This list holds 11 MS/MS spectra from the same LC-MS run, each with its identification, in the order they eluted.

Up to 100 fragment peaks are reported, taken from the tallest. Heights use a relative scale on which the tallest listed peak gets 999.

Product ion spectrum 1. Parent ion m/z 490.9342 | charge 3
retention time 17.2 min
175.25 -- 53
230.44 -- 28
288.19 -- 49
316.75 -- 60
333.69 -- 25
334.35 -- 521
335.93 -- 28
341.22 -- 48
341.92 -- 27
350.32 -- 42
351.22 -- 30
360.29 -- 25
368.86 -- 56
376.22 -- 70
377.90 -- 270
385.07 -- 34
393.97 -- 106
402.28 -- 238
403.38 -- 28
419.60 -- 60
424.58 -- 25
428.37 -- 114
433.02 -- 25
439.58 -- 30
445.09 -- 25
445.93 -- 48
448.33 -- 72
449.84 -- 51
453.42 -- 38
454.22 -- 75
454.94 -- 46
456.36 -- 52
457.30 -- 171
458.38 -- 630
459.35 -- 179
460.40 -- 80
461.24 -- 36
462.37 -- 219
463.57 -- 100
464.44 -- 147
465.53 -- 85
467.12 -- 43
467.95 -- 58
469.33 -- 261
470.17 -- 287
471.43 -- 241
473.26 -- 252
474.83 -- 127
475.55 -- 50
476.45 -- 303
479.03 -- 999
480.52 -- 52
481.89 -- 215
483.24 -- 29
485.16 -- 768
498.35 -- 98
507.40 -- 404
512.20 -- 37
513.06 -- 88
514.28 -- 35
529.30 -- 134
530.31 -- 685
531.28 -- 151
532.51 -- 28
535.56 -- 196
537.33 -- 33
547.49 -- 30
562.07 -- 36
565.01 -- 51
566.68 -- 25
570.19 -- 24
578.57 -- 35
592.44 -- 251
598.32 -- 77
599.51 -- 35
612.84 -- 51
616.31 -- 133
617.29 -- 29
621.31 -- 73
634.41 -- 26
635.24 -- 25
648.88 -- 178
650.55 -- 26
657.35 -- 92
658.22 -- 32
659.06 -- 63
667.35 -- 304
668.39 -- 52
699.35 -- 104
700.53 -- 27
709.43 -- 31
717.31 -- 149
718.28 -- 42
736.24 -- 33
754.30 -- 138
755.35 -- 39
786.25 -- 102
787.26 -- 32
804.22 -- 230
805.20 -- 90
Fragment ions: y1 +R (175.25), y2 +L (288.19), y3 +N (402.28), y4 +Q (530.31), y5 +H (667.35), y5²⁺ (334.35), y6 +S (754.30), y6²⁺ (377.90), y7²⁺ +T (428.37), y9²⁺ +AS (507.40), b2 +[TMT6plex]-LD (458.38), b3 +A (529.30), b4 +S (616.31), b5 +T (717.31), b6 +S (804.22), b7²⁺ +H (471.43), b8²⁺ +Q (535.56), b9²⁺ +N (592.44), b10²⁺ +L (648.88), b5-H2O (699.35), b7-H2O²⁺ (462.37), precursor-H2O³⁺ (485.16), y3 M+1 (403.38), b2 M+1 (459.35), y4 M+1 (531.28), b4 M+1 (617.29), y5 M+1 (668.39), b5-H2O M+1 (700.53), b5 M+1 (718.28), y6 M+1 (755.35), b6 M+1 (805.20)
Best candidate: [TMT6plex]-LDASTSHQNLR
Assignment confidence: 99%
Mods: a TMT 6/10/11-plex tag on the N-terminus | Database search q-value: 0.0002

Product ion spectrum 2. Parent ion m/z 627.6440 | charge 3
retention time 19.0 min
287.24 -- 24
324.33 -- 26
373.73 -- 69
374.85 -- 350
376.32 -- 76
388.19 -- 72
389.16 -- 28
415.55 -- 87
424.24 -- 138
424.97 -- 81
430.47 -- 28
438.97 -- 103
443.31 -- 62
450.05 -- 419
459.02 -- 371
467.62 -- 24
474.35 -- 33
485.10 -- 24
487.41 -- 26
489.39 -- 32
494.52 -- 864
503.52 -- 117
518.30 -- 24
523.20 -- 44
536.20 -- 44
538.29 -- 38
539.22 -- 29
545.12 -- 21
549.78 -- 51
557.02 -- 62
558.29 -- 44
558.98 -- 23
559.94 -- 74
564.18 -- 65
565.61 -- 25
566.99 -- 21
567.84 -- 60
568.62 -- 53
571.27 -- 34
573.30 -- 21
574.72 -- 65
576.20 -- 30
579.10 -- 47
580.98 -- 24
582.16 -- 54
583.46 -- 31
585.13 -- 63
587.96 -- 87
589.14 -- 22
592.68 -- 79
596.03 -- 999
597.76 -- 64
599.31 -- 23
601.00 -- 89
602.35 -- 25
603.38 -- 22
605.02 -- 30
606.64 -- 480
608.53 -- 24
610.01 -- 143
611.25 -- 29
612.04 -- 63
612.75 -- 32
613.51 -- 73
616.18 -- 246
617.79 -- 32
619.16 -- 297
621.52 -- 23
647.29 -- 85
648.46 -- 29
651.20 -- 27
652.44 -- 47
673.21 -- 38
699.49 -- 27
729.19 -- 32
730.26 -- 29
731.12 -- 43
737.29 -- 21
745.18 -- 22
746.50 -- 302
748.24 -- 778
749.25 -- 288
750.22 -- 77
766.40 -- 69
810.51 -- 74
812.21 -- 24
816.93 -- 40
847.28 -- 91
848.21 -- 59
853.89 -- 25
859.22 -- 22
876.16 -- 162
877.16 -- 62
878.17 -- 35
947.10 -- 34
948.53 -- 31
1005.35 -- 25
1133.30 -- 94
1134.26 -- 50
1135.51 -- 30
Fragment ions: y4 (523.20), y5 +Q (651.20), y6 +P (748.24), y6²⁺ (374.85), y7 +Q (876.16), y7²⁺ (438.97), b3 +[TMT6plex]-SC[Carbamidomethyl]V (576.20), b4 +A (647.29), b5 +V (746.50), b6 +T (847.28), b6²⁺ (424.24), b8 +SA (1005.35), b8²⁺ (503.52), b9 +Q (1133.30), b10²⁺ +P (616.18), b8-H2O²⁺ (494.52), b10-H2O²⁺ (606.64), a4 (619.16), b2-H2O or b7-H2O²⁺ (459.02), b4 M+1 (648.46), y6 M+1 (749.25), b6 M+1 (848.21), y7 M+1 (877.16), b9 M+1 (1134.26)
Best candidate: [TMT6plex]-SC[Carbamidomethyl]VAVTSAQPQNM[Oxidation]SR
Assignment confidence: 99%
Mods: a TMT 6/10/11-plex tag on the N-terminus, carbamidomethylation on C2 and oxidation on M13 | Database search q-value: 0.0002

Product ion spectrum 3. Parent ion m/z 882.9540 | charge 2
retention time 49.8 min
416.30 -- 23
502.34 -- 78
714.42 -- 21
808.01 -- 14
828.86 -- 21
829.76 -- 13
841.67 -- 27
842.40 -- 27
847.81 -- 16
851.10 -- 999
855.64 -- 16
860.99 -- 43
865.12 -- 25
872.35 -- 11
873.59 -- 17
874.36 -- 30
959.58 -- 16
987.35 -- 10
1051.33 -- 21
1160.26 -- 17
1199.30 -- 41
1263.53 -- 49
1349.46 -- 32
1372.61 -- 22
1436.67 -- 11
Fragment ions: y4 (502.34), y6 +PD (714.42), b8 (1051.33), b10 +PD (1263.53)
Best candidate: [TMT6plex]-VM[Oxidation]ENSSGTPDILTR
Assignment confidence: 90%
Mods: a TMT 6/10/11-plex tag on the N-terminus and oxidation on M2 | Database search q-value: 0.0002

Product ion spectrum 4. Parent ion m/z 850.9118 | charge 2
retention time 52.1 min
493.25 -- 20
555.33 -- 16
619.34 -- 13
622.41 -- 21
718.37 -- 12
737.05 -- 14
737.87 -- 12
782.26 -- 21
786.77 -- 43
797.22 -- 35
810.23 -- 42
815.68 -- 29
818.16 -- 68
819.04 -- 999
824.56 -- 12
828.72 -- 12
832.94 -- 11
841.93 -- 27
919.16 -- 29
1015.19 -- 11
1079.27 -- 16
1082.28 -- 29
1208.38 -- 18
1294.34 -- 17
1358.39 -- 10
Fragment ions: y4 (493.25), y8 (919.16), y9 +Y (1082.28), b4 (782.26), b8 (1208.38), precursor-H2O²⁺ (841.93)
Best candidate: [TMT6plex]-LM[Oxidation]EYPAEENGFR
Assignment confidence: 90%
Mods: a TMT 6/10/11-plex tag on the N-terminus and oxidation on M2 | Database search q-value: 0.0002

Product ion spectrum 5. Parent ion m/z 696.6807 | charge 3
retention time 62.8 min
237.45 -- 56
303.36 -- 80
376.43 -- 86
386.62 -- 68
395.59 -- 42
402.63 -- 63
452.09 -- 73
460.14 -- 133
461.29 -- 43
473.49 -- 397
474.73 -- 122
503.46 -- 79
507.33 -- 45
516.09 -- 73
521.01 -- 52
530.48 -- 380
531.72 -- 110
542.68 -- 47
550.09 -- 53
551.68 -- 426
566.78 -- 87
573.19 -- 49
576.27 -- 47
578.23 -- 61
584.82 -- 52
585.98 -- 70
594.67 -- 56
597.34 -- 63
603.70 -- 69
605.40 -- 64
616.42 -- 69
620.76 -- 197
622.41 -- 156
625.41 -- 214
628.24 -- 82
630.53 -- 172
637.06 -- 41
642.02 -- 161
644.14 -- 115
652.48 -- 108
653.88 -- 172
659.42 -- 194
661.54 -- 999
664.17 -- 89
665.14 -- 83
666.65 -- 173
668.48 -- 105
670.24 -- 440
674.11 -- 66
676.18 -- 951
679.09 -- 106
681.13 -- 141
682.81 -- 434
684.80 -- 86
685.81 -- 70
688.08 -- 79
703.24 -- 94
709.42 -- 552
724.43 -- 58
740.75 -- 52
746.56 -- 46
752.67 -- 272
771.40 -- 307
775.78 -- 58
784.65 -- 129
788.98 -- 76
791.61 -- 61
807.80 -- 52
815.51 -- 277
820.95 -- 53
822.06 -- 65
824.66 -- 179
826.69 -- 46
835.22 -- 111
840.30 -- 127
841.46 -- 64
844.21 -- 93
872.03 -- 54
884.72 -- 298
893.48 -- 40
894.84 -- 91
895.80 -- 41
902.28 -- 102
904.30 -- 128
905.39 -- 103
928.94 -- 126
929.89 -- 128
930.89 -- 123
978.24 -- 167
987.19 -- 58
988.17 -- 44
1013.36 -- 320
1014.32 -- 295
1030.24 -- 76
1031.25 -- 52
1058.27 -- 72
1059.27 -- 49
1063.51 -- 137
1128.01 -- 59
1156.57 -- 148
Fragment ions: y5 (503.46), y8 +SSY (840.30), b3 +[TMT6plex]-EVM[Oxidation] (605.40), b8²⁺ (551.68), b10²⁺ +M[Oxidation]S (668.48), b13²⁺ +SYT (844.21), b14²⁺ +V (893.48), b15²⁺ +A (928.94), b5-H2O (771.40), b10-H2O²⁺ (659.42), y3 or b3²⁺ (303.36), y8 M+1 (841.46)
Best candidate: [TMT6plex]-EVM[Oxidation]SPLQAM[Oxidation]SSYTVAGR
Assignment confidence: 90%
Mods: a TMT 6/10/11-plex tag on the N-terminus, oxidation on M3 and oxidation on M9 | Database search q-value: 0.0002

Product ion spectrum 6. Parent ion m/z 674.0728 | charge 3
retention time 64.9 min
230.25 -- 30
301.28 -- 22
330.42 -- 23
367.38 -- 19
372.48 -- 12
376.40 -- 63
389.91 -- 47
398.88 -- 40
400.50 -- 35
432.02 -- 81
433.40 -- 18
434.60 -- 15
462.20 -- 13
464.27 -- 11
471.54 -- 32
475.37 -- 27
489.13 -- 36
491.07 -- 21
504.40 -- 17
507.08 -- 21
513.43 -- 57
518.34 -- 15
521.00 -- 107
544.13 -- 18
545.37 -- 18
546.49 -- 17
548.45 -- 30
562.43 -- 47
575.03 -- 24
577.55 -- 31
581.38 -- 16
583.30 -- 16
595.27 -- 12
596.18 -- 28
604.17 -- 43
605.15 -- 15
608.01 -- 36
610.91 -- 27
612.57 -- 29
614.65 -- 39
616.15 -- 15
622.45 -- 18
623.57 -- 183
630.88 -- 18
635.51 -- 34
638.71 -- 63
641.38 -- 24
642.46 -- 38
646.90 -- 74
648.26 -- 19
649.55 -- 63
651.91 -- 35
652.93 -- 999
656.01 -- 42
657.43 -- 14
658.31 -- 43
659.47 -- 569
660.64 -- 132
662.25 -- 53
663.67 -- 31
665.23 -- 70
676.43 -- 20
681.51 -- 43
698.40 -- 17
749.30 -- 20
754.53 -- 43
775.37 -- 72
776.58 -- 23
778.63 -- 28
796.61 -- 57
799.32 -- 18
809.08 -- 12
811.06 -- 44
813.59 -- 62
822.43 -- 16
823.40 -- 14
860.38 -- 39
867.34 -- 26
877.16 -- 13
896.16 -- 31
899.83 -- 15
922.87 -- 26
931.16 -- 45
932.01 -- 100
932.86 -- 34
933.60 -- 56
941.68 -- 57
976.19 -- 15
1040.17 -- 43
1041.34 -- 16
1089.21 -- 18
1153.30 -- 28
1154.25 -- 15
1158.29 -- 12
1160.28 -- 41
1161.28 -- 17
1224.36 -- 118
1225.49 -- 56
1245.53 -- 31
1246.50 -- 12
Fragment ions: y1 +K[TMT6plex] (376.40), y3²⁺ +EK[TMT6plex] (432.02), y6²⁺ +GND (575.03), y7²⁺ +P (623.57), y9²⁺ +YV (754.53), y10²⁺ +L (811.06), b1 +[TMT6plex]-A (301.28), b2 +V (400.50), b3 +L (513.43), b4-NH3 (659.47), b4-NH3 M+1 (660.64)
Best candidate: [TMT6plex]-AVLYVPGNDEK[TMT6plex]K[TMT6plex]
Assignment confidence: 90%
Mods: a TMT 6/10/11-plex tag on the N-terminus, a TMT 6/10/11-plex tag on K11 and a TMT 6/10/11-plex tag on K12 | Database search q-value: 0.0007

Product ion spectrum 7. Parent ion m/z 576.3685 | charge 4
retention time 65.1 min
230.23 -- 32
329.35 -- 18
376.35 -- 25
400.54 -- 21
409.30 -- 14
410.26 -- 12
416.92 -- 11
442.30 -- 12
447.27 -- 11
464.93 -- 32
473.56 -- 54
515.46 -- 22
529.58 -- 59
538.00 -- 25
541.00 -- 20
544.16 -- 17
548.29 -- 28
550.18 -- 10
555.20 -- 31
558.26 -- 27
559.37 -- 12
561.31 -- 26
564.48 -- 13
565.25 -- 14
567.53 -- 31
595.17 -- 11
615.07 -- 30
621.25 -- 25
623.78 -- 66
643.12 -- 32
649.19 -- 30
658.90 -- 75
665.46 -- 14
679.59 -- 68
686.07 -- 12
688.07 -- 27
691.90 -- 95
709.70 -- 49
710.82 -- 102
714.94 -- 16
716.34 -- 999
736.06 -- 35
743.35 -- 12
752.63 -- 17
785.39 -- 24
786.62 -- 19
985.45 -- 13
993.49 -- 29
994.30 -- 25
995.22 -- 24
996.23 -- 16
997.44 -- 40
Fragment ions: y1 +K[TMT6plex] (376.35), y4²⁺ +LVK[TMT6plex] (473.56), y5²⁺ +E (538.00), y8²⁺ +EGN (688.07), b3²⁺ +[TMT6plex]-VLK[TMT6plex] (400.54), b9²⁺ (736.06), b10²⁺ +V (785.39), y2-NH3 (716.34)
Best candidate: [TMT6plex]-VLK[TMT6plex]EEGNELVK[TMT6plex]K[TMT6plex]
Assignment confidence: 99%
Mods: a TMT 6/10/11-plex tag on the N-terminus, a TMT 6/10/11-plex tag on K3, a TMT 6/10/11-plex tag on K11 and a TMT 6/10/11-plex tag on K12 | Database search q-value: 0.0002

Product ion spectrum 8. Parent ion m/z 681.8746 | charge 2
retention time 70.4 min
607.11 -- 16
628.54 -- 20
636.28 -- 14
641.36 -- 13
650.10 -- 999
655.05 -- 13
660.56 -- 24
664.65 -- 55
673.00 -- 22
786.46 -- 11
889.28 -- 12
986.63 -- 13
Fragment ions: precursor-H2O²⁺ (673.00)
Best candidate: [TMT6plex]-M[Oxidation]AEQLAWLR
Assignment confidence: 90%
Mods: a TMT 6/10/11-plex tag on the N-terminus and oxidation on M1 | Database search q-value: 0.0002

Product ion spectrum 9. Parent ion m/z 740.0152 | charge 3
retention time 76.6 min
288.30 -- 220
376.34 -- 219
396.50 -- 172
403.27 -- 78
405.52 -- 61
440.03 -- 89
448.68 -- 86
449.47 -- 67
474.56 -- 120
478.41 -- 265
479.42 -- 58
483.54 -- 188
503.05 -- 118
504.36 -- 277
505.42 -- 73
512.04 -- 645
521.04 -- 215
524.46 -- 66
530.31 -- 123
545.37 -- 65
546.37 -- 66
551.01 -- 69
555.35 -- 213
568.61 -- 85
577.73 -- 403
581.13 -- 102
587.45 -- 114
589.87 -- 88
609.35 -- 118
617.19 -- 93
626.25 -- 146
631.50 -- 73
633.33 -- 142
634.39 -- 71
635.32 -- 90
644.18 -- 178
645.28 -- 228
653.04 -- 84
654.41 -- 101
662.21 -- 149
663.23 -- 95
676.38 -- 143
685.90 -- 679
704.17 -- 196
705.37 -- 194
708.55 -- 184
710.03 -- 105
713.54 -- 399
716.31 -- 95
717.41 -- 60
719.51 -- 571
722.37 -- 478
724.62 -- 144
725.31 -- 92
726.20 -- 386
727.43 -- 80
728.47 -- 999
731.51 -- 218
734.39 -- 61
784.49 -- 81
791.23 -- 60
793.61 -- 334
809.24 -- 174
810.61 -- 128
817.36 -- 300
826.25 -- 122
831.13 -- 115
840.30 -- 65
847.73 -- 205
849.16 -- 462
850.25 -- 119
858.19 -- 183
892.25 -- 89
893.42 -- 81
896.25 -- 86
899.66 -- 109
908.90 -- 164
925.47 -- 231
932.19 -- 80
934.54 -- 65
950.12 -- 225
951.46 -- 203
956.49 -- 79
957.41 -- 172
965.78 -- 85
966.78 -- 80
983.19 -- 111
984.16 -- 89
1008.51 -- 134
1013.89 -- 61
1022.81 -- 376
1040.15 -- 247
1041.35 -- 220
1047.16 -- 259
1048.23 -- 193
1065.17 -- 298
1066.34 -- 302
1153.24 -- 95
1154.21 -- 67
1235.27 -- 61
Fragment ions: y3 +DLR (403.27), y7 (849.16), y8 +T (950.12), y9 +D (1065.17), y10²⁺ +L (589.87), y11 +G (1235.27), b4 (662.21), b5 +M[Oxidation] (809.24), b6 +S (896.25), b7 +S (983.19), b8 +G (1040.15), b9 +L (1153.24), b9²⁺ (577.73), b13²⁺ (793.61), b16²⁺ +ETD (965.78), b17²⁺ +L (1022.81), y7-H2O (831.13), y8-H2O (932.19), b4-H2O (644.18), b5-H2O (791.23), y7 M+1 (850.25), b7 M+1 (984.16), b9 M+1 (1154.21)
Best candidate: [TMT6plex]-FTPSM[Oxidation]SSGLDTDTETDLR
Assignment confidence: 99%
Mods: a TMT 6/10/11-plex tag on the N-terminus and oxidation on M5 | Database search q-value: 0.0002

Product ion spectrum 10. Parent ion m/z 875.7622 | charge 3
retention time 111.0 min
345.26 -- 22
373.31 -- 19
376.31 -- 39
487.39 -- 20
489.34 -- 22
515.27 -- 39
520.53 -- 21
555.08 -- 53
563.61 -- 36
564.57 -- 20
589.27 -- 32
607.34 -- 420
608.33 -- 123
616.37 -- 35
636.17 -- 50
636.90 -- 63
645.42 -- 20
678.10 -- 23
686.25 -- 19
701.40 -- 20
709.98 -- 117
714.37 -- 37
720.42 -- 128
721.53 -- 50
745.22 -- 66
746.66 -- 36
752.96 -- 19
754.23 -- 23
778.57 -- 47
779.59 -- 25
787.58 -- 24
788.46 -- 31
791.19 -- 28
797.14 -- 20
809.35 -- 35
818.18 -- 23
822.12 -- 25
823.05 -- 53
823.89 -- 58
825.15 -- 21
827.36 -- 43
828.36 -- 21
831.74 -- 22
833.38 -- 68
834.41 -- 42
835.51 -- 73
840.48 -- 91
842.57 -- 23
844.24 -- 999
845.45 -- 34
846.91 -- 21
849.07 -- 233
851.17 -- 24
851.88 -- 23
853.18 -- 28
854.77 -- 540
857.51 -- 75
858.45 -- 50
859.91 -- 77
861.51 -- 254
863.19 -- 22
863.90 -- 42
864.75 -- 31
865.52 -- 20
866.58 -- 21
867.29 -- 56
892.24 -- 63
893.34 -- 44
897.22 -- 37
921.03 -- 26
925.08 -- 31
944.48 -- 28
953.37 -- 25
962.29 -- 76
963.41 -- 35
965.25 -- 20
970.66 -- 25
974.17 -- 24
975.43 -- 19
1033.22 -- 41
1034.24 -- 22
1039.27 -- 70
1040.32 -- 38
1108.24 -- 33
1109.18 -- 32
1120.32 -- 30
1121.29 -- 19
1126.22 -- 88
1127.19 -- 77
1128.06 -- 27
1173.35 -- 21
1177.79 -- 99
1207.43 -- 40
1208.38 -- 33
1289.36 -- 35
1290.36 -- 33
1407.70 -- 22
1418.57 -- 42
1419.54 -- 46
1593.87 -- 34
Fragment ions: y5 (607.34), y6 +L (720.42), y7 +I (833.38), y8 +E (962.29), y10 +SA (1120.32), y11 +S (1207.43), y15²⁺ (867.29), b3 +[TMT6plex]-GEV (515.27), b5 +TE (745.22), b6 +M[Oxidation] (892.24), b7 +F (1039.27), b8 +S (1126.22), b9 +Y (1289.36), b10 +E (1418.57), b10²⁺ (709.98), b19²⁺ (1177.79), y5 M+1 (608.33), y6 M+1 (721.53), y7 M+1 (834.41), b6 M+1 (893.34), y8 M+1 (963.41), b7 M+1 (1040.32), y10 M+1 (1121.29), b8 M+1 (1127.19), y11 M+1 (1208.38), b9 M+1 (1290.36), b10 M+1 (1419.54)
Best candidate: [TMT6plex]-GEVTEM[Oxidation]FSYESSAEILPHTPR
Assignment confidence: 99%
Mods: a TMT 6/10/11-plex tag on the N-terminus and oxidation on M6 | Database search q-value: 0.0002

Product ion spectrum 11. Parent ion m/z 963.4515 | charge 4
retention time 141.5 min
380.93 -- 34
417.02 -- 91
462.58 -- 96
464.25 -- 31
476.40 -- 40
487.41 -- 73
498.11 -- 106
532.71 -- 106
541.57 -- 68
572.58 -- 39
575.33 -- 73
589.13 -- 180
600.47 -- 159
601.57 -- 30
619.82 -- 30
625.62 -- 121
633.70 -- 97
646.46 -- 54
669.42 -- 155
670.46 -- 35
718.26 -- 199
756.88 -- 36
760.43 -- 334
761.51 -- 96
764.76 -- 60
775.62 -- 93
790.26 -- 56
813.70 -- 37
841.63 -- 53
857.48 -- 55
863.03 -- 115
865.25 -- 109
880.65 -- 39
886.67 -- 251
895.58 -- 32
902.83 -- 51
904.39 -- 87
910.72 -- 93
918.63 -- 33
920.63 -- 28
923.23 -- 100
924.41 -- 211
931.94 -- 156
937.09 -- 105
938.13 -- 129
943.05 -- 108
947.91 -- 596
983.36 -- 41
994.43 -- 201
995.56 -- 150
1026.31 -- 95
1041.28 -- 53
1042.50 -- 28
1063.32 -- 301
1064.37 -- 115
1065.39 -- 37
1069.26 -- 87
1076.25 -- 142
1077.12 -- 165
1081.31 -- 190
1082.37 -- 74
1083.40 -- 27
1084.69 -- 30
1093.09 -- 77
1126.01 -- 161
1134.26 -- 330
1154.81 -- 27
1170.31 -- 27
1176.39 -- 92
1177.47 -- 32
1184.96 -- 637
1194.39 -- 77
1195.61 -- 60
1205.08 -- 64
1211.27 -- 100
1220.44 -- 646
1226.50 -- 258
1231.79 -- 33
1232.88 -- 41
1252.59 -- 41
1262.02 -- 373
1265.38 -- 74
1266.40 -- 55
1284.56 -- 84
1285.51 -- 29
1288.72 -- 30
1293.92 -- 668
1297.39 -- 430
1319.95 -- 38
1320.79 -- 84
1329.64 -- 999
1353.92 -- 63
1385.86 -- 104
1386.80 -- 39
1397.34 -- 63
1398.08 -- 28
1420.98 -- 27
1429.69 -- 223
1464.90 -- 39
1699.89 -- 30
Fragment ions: y4 (476.40), y5 +V (575.33), y6 +A (646.46), y7 +E (775.62), y8 +E (904.39), y15³⁺ (718.26), y16²⁺ +D (1134.26), y17²⁺ +T (1184.96), y18²⁺ +A (1220.44), y19²⁺ +M[Oxidation] (1293.92), y19³⁺ (863.03), y20³⁺ +A (886.67), y21²⁺ +I (1385.86), y21³⁺ (924.41), y23²⁺ +AS (1464.90), b3 +[TMT6plex]-EAG (487.41), b4 +I (600.47), b5 +C[Carbamidomethyl] (760.43), b7 +YA (994.43), b8 +S (1081.31), b14 (1699.89), b15²⁺ +Y (931.94), b22³⁺ (1026.31), b28³⁺ (1226.50), y18-H2O²⁺ (1211.27), y19-H2O²⁺ (1284.56), b15-H2O²⁺ or b6 (923.23), b23³⁺ or b17²⁺ (1069.26), b4 M+1 (601.57), b5 M+1 (761.51), b7 M+1 (995.56), b8 M+1 (1082.37)
Best candidate: [TMT6plex]-EAGIC[Carbamidomethyl]YASIAM[Oxidation]ATDYDC[Carbamidomethyl]WK[TMT6plex]EHEEAVSVDR
Assignment confidence: 99%
Mods: a TMT 6/10/11-plex tag on the N-terminus, carbamidomethylation on C5, oxidation on M11, carbamidomethylation on C17 and a TMT 6/10/11-plex tag on K19 | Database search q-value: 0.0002

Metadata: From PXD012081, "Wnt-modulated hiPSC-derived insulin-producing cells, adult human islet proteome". The sample derives from Homo sapiens. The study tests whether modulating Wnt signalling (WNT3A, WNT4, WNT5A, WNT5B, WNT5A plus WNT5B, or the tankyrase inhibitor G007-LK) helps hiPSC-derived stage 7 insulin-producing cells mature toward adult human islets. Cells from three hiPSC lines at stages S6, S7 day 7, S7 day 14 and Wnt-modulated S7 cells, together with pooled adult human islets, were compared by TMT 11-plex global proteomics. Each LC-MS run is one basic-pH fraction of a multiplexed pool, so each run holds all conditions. Experimental condition: run type: fraction series; material: hiPSC-derived pancreatic endocrine cells and adult pancreatic islets (mixed in TMT pool); extract: basic pH reversed-phase peptide fraction. Digest: trypsin. Precursors were fragmented using CID; instrument: Orbitrap Fusion. Fragments were measured at unit resolution, so match them within 0.5 m/z.